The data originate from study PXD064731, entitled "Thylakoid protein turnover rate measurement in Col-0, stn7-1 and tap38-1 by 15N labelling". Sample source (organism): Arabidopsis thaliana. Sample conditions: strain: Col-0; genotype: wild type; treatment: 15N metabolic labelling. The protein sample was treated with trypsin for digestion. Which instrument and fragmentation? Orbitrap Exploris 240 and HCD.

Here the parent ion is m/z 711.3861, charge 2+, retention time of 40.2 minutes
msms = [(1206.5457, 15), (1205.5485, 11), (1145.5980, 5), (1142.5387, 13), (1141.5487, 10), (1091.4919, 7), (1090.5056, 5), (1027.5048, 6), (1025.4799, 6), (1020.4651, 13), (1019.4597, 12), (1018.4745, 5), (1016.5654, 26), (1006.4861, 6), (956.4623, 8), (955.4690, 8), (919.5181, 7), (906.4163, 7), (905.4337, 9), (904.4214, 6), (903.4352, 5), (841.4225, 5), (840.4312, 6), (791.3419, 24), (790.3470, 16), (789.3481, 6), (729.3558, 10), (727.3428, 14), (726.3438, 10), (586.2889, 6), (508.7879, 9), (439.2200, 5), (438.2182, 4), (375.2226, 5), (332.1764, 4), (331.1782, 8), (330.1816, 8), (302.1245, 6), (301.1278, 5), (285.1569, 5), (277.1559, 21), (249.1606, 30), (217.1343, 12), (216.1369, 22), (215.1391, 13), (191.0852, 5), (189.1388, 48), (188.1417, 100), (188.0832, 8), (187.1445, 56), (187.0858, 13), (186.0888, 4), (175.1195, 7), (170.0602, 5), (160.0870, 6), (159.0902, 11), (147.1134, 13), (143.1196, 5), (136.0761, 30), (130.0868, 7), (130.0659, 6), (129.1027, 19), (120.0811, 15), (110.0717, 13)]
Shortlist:
1. LYEPSSGSIIIDK [90%]
Monoisotopic mass: 1420.7450 Da
Precursor error: +8.9 ppm
Matched intensity: 21%
Backbone bonds with an ion: 5 of 12
Protein: ABC transporter B family member 29, chloroplastic (ABCB29, Q9LZB8)
Residues: 446-458
Species: Arabidopsis thaliana
Neutral mass: 1420.758 Da
Residues the ladder does not order: L1-Y2, S5-I10, I11-D12
Explained peaks: 129.1027 -> y1-H2O, 130.0868 -> y1-NH3, 136.0761 -> immonium Y, 147.1134 -> y1, 249.1606 -> a2, 277.1559 -> b2, 375.2226 -> y3, 508.7879 -> y10++, 919.5181 -> y9, 1016.5654 -> y10, 1145.5980 -> y11